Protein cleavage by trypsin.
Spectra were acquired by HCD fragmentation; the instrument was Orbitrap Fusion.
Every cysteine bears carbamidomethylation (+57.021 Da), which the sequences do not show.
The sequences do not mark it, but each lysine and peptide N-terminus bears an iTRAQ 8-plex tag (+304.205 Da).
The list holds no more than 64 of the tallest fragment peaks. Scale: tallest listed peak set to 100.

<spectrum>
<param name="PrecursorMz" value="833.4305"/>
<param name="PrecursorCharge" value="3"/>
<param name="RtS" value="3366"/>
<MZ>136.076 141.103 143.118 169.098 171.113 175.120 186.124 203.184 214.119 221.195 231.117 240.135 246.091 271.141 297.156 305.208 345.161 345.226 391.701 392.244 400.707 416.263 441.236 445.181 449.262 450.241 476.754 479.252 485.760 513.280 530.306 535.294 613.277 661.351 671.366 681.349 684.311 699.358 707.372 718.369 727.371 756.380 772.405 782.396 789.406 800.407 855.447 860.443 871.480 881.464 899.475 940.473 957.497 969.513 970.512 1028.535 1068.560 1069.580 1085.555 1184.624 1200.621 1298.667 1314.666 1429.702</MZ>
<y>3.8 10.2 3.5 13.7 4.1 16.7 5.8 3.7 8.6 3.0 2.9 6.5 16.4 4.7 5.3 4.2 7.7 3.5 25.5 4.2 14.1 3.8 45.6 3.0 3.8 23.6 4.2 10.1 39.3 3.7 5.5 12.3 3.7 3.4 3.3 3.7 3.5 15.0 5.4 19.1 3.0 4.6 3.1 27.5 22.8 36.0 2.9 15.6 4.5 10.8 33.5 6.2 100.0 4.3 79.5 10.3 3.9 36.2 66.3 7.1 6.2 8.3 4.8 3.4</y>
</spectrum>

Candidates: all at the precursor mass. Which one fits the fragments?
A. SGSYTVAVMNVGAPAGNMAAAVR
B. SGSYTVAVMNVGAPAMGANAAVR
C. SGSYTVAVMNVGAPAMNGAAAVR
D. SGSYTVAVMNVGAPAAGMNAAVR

Option D: SGSYTVAVMNVGAPAAGMNAAVR. Matching the b and y ions to the spectrum gives 21 for A, 22 for B, 21 for C and 24 for D.

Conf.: confident, 99%
Peak assignments: y_10 = 957.497; b_7 = 970.512; y_12 = 1085.555; b_8 = 1069.580; b_5 = 800.407; b_6 = 899.475; b_5-H2O = 782.396; y_8 = 789.406; y_7 = 718.369; y_1 = 175.120; internal-MN = 246.091; y_9 = 860.443; b_4 = 699.358; internal-AP = 169.098; b_6-H2O = 881.464; y_11 = 1028.535; internal-AP-CO = 141.103; y_10^2 = 479.252; internal-NV = 214.119; y_14 = 1298.667; internal-VMN = 345.161; y_13 = 1184.624; internal-APA = 240.135; y_10-NH3 = 940.473; b_9 = 1200.621; internal-NV-CO = 186.124; y_5 = 530.306; internal-GAPA = 297.156; b_10 = 1314.666; internal-NVG = 271.141; y_16-NH3^2 = 756.380; a_6 = 871.480; b_1 = 392.244; internal-VA = 171.113; Y immonium = 136.076; y_4 = 416.263; b_2 = 449.262; b_4-H2O = 681.349; y_5-NH3 = 513.280; internal-VA-CO = 143.118; y_3 = 345.226; y_6 = 661.351; y_15 = 1429.702; a_4 = 671.366; internal-VM = 231.117